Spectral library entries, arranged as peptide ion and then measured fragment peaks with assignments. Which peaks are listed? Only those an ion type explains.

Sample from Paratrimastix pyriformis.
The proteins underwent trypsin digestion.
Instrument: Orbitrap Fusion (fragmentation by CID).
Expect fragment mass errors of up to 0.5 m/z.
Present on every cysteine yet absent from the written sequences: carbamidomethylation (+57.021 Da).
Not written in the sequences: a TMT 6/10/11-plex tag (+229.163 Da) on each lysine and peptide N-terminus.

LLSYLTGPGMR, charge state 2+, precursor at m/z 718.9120
343.31	75	b1+
443.20	16	y4-NH3+
456.30	58	b2+
460.29	18	y4+
500.23	20	y5-NH3+
515.24	13	a3+
517.28	22	y5+
543.34	29	b3+
600.19	14	y6-H2O+
618.23	24	y6+
678.39	22	a4+
688.41	40	b4-H2O+
706.37	32	b4+
709.85	86	p-H2O++
731.38	24	y7+
819.49	69	b5+
894.38	39	y8+
920.62	36	b6+
977.55	43	b7+
981.54	100	y9+
1094.60	97	y10+
1131.64	13	b9+
P(correct): 99%

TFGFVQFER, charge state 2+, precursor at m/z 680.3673
287.25	17	y2-NH3+
303.32	8	a1+
331.22	29	b1+
434.26	24	y3-NH3+
450.28	8	a2+
460.19	7	b2-H2O+
478.33	20	b2+
535.23	41	b3+
562.20	9	y4-NH3+
579.18	12	y4+
671.35	100	p-H2O++
753.41	10	a5+
781.48	72	b5+
825.35	11	y6+
882.55	58	y7+
891.68	5	b6-H2O+
909.52	80	b6+
910.65	7	b6+ 13C
1029.65	98	y8+
1056.67	31	b7+
1157.58	10	a8+
1167.57	5	b8-H2O+
1185.79	92	b8+
P(correct): 99%